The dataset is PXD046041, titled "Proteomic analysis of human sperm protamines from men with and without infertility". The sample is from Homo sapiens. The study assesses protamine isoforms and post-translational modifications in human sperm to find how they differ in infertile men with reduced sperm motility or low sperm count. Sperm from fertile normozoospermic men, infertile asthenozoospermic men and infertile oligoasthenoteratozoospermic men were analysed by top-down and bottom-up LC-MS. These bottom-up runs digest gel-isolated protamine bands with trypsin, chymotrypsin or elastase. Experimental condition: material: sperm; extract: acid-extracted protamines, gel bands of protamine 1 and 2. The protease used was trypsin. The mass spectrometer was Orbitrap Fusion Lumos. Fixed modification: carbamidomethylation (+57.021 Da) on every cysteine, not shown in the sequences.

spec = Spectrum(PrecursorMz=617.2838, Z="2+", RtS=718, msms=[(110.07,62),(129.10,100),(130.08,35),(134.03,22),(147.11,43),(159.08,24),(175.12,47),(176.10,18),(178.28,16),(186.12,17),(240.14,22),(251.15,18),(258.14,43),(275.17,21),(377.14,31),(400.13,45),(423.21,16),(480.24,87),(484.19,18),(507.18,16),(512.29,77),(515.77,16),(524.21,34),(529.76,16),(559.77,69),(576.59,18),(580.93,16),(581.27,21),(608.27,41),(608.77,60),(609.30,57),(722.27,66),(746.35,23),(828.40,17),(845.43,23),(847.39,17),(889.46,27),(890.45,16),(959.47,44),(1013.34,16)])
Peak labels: 110.07: imm(H), 175.12: y1, 512.29: y4, 559.77: y9^2+, 608.77: precursor-NH3^2+, 722.27: b6
Peptide: DRDYGDHLSR
Certainty: probable
Modifications: none | Elemental formula: C50H76N18O19 | Calculated monoisotopic mass: 1232.5534 Da | Precursor error: -0.3 ppm | Backbone bonds with an ion: 3 of 9